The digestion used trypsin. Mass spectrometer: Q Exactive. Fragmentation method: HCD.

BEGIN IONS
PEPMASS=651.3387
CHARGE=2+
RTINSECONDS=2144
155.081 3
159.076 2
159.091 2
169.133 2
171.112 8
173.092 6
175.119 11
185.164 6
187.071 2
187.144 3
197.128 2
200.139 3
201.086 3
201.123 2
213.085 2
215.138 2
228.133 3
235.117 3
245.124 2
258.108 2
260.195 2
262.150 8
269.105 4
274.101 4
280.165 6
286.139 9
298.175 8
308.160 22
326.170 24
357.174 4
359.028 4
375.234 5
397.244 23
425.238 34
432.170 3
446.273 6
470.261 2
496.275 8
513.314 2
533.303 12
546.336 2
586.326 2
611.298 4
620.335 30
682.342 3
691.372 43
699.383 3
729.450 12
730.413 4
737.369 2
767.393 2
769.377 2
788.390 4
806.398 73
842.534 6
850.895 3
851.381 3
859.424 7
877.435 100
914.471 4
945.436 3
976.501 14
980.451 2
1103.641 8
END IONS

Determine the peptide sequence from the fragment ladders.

The uncharged mass of the precursor at m/z 651.3387 (2+) is 1300.663 Da.

y ions, from the C-terminus, starting at water plus a proton (19.018):
y1 175.119: +156.101 = R
y2 262.150: +87.031 = S
y3 375.234: +113.084 = L/I
y4 446.273: +71.039 = A
y5 533.303: +87.030 = S
y6 620.335: +87.032 = S
y7 691.372: +71.037 = A
y8 806.398: +115.026 = D
y9 877.435: +71.037 = A
y10 976.501: +99.066 = V
From: last y ion; to: whole peptide (MH+); difference: 325.17 = an unassigned stretch

b series, read from the N-terminus, beginning at a proton (1.007):
b2 213.085: +212.078 = a gap that fits D + P (order open)
b3 326.170: +113.085 = L/I
b4 425.238: +99.068 = V
b5 496.275: +71.037 = A
b6 611.298: +115.023 = D
b7 682.342: +71.044 = A
b8 769.377: +87.035 = S

Together the steps give <gap 212.078>LVADASSALSR, with each open stretch written as its mass. Mass does not tell L from I, so L stands for either.

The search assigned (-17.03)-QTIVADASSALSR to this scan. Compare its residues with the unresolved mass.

(-17.03)-QT accounts for the 212.078 gap (calc. 212.080).
The peptide's calculated mass is 1300.662 Da.

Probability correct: 99%
Identified fragments: 877.435 y9, 806.398 y8, 691.372 y7, 425.238 b4, 620.335 y6, 326.170 b3, 397.244 a4, 308.160 b3-H2O, 976.501 y10, 533.303 y5, 175.119 y1, 286.139 internal VAD, 262.150 y2, 298.175 a3, 171.112 internal VA, 496.275 b5, 859.424 y9-H2O, 446.273 y4, 375.234 y3, 611.298 b6, 788.390 y8-H2O, 274.101 internal DAS, 357.174 internal VADA, 682.342 b7, 187.144 internal TI-CO, 215.138 internal TI, 213.085 b2, 159.076 internal AS, 769.377 b8, 197.128 internal TI-H2O, 187.071 internal AD, 201.123 internal LS, 258.108 internal ADA, 245.124 y2-NH3